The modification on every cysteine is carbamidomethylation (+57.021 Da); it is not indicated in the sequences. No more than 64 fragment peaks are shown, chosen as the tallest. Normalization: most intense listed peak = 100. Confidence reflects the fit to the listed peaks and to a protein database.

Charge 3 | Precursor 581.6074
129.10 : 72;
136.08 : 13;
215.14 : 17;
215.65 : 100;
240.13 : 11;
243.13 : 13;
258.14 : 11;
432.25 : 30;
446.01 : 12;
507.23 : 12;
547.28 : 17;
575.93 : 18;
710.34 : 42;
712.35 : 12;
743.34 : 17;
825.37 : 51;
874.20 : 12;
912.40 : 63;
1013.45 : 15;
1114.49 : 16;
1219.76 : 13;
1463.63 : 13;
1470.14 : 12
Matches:
- KEIEETTSDYDREK [0.99]
Mods: none
Elemental formula: C72H115N19O31
Calculated mass: 1741.8006 Da
Mass error: -0.2 ppm
Source protein: Chaperonin GroEL (groEL, B9L698)
Protein positions: 352-365
Observed mass: 1741.800 Da
Residues the ladder does not order: K1-E2, I3-E5, R12-K14
Peak identities: 129.10 y1-H2O, 912.40 y7, 825.37 y6, 710.34 y5, 432.25 y3, 575.93 precursor-NH3+++, 547.28 y4, 743.34 y12++, 215.14 int. EI-CO, 1114.49 y9, 1013.45 y8, 136.08 imm. Y, 243.13 int. EI, 507.23 y8++, 712.35 b6-H2O, 240.13 b2-H2O, 258.14 b2

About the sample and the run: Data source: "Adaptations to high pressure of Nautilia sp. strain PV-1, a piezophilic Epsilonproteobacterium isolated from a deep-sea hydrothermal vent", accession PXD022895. The sample derives from Nautilia sp. PV-1. Recorded for this sample: strain: PV-1; material: cells; genome: NZ_CP026530. The sample was digested using trypsin. Instrument of acquisition: Q Exactive HF.